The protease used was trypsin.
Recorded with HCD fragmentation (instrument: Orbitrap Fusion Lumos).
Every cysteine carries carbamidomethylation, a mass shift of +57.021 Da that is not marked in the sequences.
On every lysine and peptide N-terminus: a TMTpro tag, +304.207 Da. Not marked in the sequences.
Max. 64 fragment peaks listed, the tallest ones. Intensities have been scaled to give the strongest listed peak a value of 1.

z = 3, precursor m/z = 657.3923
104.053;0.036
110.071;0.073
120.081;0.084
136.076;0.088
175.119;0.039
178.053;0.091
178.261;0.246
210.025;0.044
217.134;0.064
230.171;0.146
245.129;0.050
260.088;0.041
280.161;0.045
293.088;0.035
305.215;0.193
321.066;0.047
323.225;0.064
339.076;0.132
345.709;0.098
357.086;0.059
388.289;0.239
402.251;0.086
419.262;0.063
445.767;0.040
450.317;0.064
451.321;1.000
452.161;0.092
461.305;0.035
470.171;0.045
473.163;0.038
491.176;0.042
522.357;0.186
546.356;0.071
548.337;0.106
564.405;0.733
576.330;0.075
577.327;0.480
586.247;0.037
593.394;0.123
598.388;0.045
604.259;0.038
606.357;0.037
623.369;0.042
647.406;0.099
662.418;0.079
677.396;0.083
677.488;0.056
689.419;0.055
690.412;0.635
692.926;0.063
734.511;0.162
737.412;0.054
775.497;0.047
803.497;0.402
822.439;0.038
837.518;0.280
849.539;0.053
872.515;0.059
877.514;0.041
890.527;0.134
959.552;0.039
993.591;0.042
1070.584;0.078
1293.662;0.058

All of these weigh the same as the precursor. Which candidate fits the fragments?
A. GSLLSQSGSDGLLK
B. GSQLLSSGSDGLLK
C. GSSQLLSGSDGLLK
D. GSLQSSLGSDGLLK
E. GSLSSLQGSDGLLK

Option B, GSQLLSSGSDGLLK.

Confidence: 90%
Assigned peaks: 260.088 (int. GSD), 305.215 (tag ion), 451.321 (y1), 564.405 (y2), 577.327 (b3), 662.418 (a4), 677.488 (y3), 690.412 (b4), 734.511 (y4), 775.497 (a5), 803.497 (b5), 849.539 (y5), 872.515 (b6-18), 890.527 (b6), 959.552 (b7-18), 993.591 (y7), 1293.662 (b11)